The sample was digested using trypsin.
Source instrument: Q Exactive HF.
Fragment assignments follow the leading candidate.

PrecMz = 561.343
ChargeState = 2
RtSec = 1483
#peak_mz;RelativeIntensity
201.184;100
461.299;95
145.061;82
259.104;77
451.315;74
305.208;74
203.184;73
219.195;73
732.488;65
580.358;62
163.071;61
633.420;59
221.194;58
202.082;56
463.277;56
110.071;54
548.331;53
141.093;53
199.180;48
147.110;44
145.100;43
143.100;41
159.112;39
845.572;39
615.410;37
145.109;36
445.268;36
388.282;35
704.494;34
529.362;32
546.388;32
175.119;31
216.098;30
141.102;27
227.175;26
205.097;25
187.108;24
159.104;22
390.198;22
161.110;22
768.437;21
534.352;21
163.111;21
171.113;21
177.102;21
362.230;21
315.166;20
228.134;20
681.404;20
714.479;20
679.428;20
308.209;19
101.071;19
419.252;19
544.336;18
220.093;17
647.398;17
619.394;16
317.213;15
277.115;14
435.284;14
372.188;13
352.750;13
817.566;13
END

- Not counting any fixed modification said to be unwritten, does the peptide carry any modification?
  Yes. To report: an iTRAQ 8-plex tag on K2.

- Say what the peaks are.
  y2	163.07
y3	220.09
y4	277.12
y5	390.20
b2	546.39
b3	633.42
b4	732.49
b5	845.57
y2-H2O	145.06
y3-H2O	202.08
y4-H2O	259.10
y5-H2O	372.19
b2-NH3	529.36
b3-H2O	615.41
b4-H2O	714.48
a4	704.49
internal LGG	228.13
internal LGGS	315.17

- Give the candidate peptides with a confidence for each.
  LK[iTRAQ8plex]SVLGGSG
Assignment confidence: almost certain

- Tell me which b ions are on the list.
  b2, b3, b4 and b5.

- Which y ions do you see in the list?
  y2, y3, y4 and y5.

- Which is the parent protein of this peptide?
  Germin-like protein (CFC21_101816, A0A9R1M4A4), residues 204 to 212; number of other genes with the same peptide: 3.